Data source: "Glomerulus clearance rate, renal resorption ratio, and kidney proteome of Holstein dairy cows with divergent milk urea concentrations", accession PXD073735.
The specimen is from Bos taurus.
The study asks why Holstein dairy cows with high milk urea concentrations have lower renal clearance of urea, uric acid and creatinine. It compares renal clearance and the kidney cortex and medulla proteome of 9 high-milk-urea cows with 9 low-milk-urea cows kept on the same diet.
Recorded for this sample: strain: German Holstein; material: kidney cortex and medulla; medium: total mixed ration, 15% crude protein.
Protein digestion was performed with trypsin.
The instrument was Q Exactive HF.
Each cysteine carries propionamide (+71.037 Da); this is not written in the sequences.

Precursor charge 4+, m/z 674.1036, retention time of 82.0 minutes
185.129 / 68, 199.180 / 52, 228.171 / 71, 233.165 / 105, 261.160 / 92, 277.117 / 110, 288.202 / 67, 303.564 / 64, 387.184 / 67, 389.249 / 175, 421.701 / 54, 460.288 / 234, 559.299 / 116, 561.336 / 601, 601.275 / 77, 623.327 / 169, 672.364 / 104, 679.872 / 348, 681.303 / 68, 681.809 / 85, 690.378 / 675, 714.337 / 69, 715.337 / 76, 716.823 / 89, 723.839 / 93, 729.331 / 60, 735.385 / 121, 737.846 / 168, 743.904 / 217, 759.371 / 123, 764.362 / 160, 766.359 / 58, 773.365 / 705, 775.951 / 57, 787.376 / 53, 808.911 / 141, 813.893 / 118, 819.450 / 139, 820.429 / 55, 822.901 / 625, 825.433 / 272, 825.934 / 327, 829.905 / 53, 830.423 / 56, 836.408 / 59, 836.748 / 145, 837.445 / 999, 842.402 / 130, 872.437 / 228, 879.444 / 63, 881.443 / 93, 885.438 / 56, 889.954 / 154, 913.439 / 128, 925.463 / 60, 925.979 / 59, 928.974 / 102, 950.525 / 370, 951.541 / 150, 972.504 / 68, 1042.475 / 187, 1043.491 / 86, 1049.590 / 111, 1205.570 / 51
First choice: VKEDEDDKTVSDLAVVLFETATLR 0.99
Modifications: none | Monoisotopic mass: 2692.3807 Da | Share of listed intensity explained: 62% | Bonds covered: 14 of 23 | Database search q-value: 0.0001 | Protein: Endoplasmin (HSP90B1, Q95M18) | Position in protein: 701-724 | Species: Bos taurus | Measured neutral mass: 2692.385 Da | Stretches of unproven order: V1-K2, E3-E5, D6-V10, S11-D12, L23-R24
Fragment ions: 837.445 = y7, 773.365 = b14++, 690.378 = y6, 822.901 = b15++, 561.336 = y5, 950.525 = y8, 460.288 = y4, 872.437 = b16++, 1042.475 = b9-H2O, 389.249 = y3, 737.846 = b13++, 764.362 = b14-H2O++, 813.893 = b15-H2O++, 1049.590 = y9, 277.117 = internal FE, 233.165 = internal LF-CO, 672.364 = y6-H2O, 928.974 = b17++, 261.160 = internal LF, 681.809 = b12++ isotope, 601.275 = b5, 228.171 = b2, 185.129 = internal LA, 681.303 = b12++, 387.184 = b10+++, 288.202 = y2, 729.331 = b13-NH3++, 820.429 = y7-NH3